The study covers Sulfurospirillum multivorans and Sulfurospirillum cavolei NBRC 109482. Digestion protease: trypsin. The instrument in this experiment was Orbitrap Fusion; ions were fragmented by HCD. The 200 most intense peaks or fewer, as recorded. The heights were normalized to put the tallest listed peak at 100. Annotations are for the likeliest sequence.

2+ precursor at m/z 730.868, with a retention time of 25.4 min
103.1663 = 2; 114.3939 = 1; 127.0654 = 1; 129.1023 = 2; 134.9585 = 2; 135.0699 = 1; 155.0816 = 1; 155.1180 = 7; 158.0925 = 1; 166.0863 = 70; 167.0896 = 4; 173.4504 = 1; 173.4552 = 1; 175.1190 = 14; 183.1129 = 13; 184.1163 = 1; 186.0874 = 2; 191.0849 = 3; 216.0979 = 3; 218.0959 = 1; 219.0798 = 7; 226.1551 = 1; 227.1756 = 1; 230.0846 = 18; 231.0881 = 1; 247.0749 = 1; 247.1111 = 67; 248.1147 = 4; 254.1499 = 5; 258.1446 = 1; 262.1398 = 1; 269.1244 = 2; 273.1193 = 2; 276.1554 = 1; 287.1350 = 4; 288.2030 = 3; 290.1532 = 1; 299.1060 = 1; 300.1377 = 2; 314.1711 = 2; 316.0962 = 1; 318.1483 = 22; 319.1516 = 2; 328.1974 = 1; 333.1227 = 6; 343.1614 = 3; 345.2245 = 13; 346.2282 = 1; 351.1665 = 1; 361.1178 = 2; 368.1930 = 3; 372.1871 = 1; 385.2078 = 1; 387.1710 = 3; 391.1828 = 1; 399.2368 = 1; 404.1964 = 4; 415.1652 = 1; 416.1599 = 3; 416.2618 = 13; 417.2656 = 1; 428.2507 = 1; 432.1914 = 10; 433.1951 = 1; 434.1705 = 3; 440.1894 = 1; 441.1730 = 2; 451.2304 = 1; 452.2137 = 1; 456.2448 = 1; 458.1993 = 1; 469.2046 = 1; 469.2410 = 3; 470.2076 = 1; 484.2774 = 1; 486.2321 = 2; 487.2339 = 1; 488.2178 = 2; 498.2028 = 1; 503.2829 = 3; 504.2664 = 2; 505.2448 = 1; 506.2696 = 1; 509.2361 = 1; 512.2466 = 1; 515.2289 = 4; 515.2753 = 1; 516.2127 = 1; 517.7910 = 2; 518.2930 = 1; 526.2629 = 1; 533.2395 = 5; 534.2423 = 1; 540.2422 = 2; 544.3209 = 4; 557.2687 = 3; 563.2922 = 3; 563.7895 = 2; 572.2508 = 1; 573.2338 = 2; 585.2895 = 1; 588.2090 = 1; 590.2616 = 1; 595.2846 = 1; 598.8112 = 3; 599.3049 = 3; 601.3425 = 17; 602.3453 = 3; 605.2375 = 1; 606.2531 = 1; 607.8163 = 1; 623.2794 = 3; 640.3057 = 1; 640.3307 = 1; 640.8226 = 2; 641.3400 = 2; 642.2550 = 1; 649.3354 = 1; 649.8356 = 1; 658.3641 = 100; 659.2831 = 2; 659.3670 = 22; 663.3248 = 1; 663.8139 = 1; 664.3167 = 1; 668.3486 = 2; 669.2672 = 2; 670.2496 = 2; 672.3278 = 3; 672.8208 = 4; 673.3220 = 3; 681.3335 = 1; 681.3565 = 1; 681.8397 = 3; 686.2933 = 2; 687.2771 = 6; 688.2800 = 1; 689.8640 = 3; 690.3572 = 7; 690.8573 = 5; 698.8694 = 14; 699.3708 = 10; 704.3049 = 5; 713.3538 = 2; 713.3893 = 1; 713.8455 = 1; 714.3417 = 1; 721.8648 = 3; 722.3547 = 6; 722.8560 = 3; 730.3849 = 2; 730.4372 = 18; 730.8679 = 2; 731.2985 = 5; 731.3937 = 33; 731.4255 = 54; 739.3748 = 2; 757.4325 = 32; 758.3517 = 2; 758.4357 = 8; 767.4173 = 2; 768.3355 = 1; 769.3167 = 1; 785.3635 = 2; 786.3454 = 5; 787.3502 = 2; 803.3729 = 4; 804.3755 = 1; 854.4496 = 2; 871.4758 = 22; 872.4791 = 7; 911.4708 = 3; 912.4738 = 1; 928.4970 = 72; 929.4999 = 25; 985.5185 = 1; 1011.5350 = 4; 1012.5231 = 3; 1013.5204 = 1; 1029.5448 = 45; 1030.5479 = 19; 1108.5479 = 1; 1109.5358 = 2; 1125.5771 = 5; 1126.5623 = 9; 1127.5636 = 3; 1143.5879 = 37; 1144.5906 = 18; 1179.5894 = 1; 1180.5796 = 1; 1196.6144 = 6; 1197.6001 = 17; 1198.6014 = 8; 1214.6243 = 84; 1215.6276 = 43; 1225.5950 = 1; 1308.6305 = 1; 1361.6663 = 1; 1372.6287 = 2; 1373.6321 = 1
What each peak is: y1-NH3 (158.0925), y1 (175.1190), b2-CH4SO (183.1129), b2-CH4SO isotope (184.1163), internal AN (186.0874), internal M[+15.9949]A-CO (191.0849), internal NT (216.0979), internal M[+15.9949]A (219.0798), b2 (247.1111), b2 isotope (248.1147), b3-CH4SO (254.1499), internal ANT-H2O (269.1244), internal NTG (273.1193), internal ANT (287.1350), y2 (288.2030), a3 (290.1532), b3-H2O (300.1377), b3 (318.1483), b3 isotope (319.1516), y3-NH3 (328.1974), internal M[+15.9949]AN (333.1227), y3 (345.2245), y3 isotope (346.2282), b4-CH4SO (368.1930), internal TGNV (372.1871), y4-NH3 (399.2368), a4 (404.1964), b4-NH3 (415.1652), y4 (416.2618), y4 isotope (417.2656), b4 (432.1914), b4 isotope (433.1951), internal M[+15.9949]ANT (434.1705), b5-CH4SO (469.2410), a5 (505.2448), y11-H2O++ (506.2696), b5-H2O (515.2289), y11++ (515.2753), b5-NH3 (516.2127), b6-CH4SO (526.2629), b5 (533.2395), b5 isotope (534.2423), y5 (544.3209), y12-H2O++ (563.2922), y12-H2O++ isotope (563.7895), b6-H2O (572.2508), b6-NH3 (573.2338), b6 (590.2616), y13-H2O++ (598.8112), y13-NH3++ (599.3049), y6 (601.3425), y6 isotope (602.3453), y13++ (607.8163), b7-CH4SO (640.3057), y7-NH3 (641.3400), y14-CH4SO++ (649.3354), y14-CH4SO++ isotope (649.8356), y7 (658.3641), y7 isotope (659.3670), y14-H2O++ (672.3278), y14-NH3++ (672.8208), y14-NH3++ isotope (673.3220), y14++ (681.3335), b7-H2O (686.2933), b7-NH3 (687.2771), b7-NH3 isotope (688.2800), parent-CH4SO++ (698.8694), parent-CH4SO++ isotope (699.3708), b7 (704.3049), parent-H2O++ (721.8648), parent-NH3++ (722.3547), parent-NH3++ isotope (722.8560), parent++ (730.8679), b8-CH4SO (739.3748), y8 (757.4325), y8 isotope (758.4357), b8-H2O (785.3635), b8-NH3 (786.3454), b8-NH3 isotope (787.3502), b8 (803.3729), b8 isotope (804.3755), y9-NH3 (854.4496), y9 (871.4758), y9 isotope (872.4791), y10-NH3 (911.4708), y10-NH3 isotope (912.4738), y10 (928.4970), y10 isotope (929.4999), y11-H2O (1011.5350), y11-NH3 (1012.5231), y11-NH3 isotope (1013.5204), y11 (1029.5448), y11 isotope (1030.5479), b13-CH4SO (1109.5358), y12-H2O (1125.5771), y12-NH3 (1126.5623), y12-NH3 isotope (1127.5636), y12 (1143.5879), y12 isotope (1144.5906), y13-H2O (1196.6144), y13-NH3 (1197.6001), y13-NH3 isotope (1198.6014), y13 (1214.6243), y13 isotope (1215.6276), y14 (1361.6663)
Proposed sequence: VM[+15.9949]ANTGNVGGQAGIR
P(correct): 99%
Chemical formula: C58H101N21O21S
Theoretical neutral mass: 1459.7202 Da
Cleavages seen: 14 of 14
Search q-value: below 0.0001
Protein: TraT complement resistance protein (SMUL_0356, A0AA86ALC8)
Precursor neutral mass: 1459.721 Da
Stretches of unproven order: none